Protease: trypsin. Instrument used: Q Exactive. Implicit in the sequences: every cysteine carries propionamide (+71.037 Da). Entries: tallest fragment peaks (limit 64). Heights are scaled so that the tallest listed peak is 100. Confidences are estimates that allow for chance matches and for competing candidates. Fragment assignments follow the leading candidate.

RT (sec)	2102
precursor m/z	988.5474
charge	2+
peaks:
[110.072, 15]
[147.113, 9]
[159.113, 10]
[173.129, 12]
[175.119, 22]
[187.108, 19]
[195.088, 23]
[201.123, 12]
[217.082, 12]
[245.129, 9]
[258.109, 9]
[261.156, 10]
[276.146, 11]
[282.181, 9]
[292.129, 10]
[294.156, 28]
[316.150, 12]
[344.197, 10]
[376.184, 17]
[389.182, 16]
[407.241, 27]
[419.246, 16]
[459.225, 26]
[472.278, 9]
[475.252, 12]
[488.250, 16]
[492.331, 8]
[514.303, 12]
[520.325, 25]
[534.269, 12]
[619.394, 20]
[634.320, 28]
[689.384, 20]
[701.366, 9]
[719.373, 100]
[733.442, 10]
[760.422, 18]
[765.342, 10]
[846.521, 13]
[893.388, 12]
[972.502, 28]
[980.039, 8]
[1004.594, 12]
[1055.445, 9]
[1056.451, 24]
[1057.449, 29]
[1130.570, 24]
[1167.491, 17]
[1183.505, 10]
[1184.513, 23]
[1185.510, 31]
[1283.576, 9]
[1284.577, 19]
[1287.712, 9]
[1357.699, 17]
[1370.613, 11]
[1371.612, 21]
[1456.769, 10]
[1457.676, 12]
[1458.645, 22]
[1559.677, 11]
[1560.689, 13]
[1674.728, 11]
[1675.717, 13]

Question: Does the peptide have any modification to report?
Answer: No reportable modification.

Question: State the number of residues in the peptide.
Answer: 20 amino acid residues.

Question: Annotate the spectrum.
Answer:
147.113	y(1) +K
689.384	y(7)
760.422	y(8) +A
972.502	y(10) +PD
1130.570	y(12) +GT
1357.699	y(14) +NL
1456.769	y(15) +V
195.088	b(2) +HG
294.156	b(3) +V
407.241	b(4) +L
520.325	b(5) +L
619.394	b(6) +V
733.442	b(7) +N
846.521	b(8) +L
1004.594	b(10) +GT
1287.712	b(13) +PDA
276.146	b(3)-H2O
492.331	a(5)
980.039	p-NH3 2+
110.072	immonium H

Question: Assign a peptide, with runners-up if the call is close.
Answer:
  HGVLLVNLGTPDAPTSSAVK, confident

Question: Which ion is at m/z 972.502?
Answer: Assignment for m/z 972.502: y(10), i.e. the last 10 residues (PDAPTSSAVK), charge 1+.